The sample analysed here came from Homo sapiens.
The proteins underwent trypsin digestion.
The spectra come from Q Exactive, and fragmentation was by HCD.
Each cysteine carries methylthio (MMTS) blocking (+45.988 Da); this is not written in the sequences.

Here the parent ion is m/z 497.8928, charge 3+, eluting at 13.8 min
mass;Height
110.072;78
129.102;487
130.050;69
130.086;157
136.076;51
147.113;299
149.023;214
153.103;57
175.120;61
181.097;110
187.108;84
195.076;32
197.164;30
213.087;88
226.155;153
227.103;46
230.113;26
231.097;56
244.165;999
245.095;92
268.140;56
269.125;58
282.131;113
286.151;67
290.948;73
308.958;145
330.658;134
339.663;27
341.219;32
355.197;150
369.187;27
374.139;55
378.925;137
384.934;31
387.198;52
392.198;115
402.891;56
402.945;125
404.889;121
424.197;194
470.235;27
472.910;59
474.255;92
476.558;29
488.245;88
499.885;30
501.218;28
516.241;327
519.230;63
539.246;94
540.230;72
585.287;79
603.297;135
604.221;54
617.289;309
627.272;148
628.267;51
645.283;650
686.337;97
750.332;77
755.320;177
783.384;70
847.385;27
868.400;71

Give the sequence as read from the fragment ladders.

In neutral form, the 3+ precursor at m/z 497.8928 has a mass of 1490.657 Da.

From the C-terminus, the y series, with water plus one proton (19.018) as its origin:
y1 147.113: +128.095 = K
y2 244.165: +97.052 = P
y4 474.255: +230.090 = maybe E + T, or M + V; order not shown
y5 603.297: +129.042 = E
y6 750.332: +147.035 = M(+15.99)
y7 847.385: +97.053 = P
Last y ion to MH+: 644.28 = a stretch that the mass alone does not identify

b series, N-terminal end first, starting from the mass of a proton (1.007):
b2 286.151: +285.144 = maybe E + R, or V + W; order not shown
b3 387.198: +101.047 = T
b4 516.241: +129.043 = E
b5 645.283: +129.042 = E

These steps get as far as [285.144 Da]TEEPM[Oxidation]E[230.090 Da]PK, leaving the gaps open.

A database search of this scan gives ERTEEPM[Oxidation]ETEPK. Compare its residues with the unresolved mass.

285.144 = ER (calculated 285.144)
230.090 = TE (calculated 230.090)
Total: 1490.656 Da calculated, 1490.657 Da from the precursor.

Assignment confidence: almost certain, 99%
What each peak is:
mz,ion
147.113,y1
244.165,y2
187.108,y3++
474.255,y4
603.297,y5
750.332,y6
847.385,y7
424.197,y7++
286.151,b2
387.198,b3
516.241,b4
645.283,b5
129.102,y1-H2O
130.086,y1-NH3
226.155,y2-H2O
355.197,y3-H2O
585.287,y5-H2O
686.337,y6-CH4SO
783.384,y7-CH4SO
392.198,y7-CH4SO++
268.140,b2-H2O
269.125,b2-NH3
369.187,b3-H2O
627.272,b5-H2O
488.245,a4
617.289,a5
476.558,precursor-CH4SO+++
213.087,internal TE-H2O
227.103,internal EP
231.097,internal TE
245.095,internal PM[Oxidation]
374.139,internal EPM[Oxidation]